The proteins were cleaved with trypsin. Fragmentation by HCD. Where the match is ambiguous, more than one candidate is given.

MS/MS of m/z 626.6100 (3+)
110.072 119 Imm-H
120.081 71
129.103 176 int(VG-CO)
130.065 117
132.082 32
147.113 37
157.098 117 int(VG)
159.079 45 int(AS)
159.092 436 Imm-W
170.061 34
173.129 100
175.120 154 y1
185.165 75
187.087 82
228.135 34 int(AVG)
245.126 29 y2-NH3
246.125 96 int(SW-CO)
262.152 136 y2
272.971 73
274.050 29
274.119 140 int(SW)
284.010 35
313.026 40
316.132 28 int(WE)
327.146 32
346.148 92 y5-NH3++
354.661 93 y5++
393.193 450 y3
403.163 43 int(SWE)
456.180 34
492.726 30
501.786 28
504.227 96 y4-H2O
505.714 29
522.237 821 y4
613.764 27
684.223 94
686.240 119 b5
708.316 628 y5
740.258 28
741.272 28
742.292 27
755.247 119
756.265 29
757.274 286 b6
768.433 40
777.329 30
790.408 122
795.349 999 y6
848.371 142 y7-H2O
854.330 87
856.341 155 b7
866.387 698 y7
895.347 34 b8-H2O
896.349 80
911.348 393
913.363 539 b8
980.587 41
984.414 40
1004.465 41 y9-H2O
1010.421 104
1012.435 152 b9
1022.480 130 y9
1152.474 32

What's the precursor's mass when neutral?
1876.808 Da, found by subtracting 1.00728 from the m/z and multiplying the difference by 3.

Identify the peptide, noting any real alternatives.
- N[Deamidated]C[Carbamidomethyl]SHWAVGVASWEMSR 99%